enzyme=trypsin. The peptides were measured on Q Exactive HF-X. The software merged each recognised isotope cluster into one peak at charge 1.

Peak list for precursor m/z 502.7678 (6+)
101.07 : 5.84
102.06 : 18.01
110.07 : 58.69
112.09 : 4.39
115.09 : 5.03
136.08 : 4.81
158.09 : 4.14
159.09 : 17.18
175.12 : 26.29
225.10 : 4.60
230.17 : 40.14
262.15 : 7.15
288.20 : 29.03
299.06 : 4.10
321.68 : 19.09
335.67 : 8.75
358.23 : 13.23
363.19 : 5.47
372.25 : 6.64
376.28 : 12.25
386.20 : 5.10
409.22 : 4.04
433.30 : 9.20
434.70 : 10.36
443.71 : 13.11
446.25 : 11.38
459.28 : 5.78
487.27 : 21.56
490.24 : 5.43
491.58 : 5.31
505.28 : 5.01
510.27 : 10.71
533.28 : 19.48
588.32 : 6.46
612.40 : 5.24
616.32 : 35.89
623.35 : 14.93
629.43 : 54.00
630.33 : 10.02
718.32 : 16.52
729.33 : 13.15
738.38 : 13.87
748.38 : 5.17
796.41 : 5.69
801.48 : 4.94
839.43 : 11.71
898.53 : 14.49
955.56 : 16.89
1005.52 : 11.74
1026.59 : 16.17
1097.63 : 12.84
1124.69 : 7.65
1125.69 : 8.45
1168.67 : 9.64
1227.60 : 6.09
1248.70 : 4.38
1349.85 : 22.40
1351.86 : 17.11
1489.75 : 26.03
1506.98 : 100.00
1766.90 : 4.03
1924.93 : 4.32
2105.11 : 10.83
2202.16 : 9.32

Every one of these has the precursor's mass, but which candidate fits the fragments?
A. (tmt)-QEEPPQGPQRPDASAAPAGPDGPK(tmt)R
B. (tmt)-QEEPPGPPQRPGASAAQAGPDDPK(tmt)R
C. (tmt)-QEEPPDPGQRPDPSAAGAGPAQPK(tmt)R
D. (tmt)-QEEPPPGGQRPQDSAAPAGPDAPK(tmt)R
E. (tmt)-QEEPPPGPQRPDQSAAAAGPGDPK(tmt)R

E = (tmt)-QEEPPPGPQRPDQSAAAAGPGDPK(tmt)R. Series b and y, matched ions: 10 for A, 6 for B, 6 for C, 7 for D and 13 for E.

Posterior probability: 0.99
Labelled peaks: 101.07 imm Q; 102.06 imm E; 112.09 imm R-NH3; 158.09 y1-NH3; 175.12 y1; 230.17 intact tag; 358.23 b1; 459.28 a2; 487.27 b2; 505.28 y8-NH3(2+); 588.32 a3; 612.40 y3-NH3; 616.32 b3; 629.43 y3; 801.48 y5; 898.53 y6; 955.56 y7; 1026.59 y8; 1097.63 y9; 1168.67 y10; 2105.11 y19; 2202.16 y20